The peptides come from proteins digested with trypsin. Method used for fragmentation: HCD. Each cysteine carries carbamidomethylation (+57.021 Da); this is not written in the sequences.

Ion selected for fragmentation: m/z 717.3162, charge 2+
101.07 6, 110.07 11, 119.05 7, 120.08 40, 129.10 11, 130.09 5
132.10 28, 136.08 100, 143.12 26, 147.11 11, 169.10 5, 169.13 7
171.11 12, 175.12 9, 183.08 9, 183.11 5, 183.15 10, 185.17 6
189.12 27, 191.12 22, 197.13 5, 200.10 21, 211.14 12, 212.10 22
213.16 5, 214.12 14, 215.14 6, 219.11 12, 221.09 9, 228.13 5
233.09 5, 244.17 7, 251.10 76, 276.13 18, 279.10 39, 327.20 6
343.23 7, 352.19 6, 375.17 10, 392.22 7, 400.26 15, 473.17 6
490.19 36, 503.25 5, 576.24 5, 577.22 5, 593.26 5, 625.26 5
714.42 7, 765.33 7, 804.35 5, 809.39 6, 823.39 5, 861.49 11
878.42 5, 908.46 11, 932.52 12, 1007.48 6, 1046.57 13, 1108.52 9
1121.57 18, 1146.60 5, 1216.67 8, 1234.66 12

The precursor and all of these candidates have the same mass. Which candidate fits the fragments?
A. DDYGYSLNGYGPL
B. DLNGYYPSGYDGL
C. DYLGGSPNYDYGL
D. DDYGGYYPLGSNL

Option C: DYLGGSPNYDYGL.

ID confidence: almost certain
Fragment annotation: 132.10 [y1]; 136.08 [imm. Y]; 171.11 [y2-18]; 189.12 [y2]; 228.13 [internal LGG]; 251.10 [a2]; 279.10 [b2]; 352.19 [y3]; 375.17 [internal PNY]; 490.19 [internal PNYD]; 593.26 [b6]; 804.35 [b8]
Likely also present: AFGLNAFNSLGPVK (2+, m/z 717.89): 147.11 [y1]; 219.11 [b2]; 276.13 [b3]; 343.23 [y3]; 400.26 [y4]; 714.42 [y7]; 932.52 [y9]; 1046.57 [y10]; 1216.67 [y12]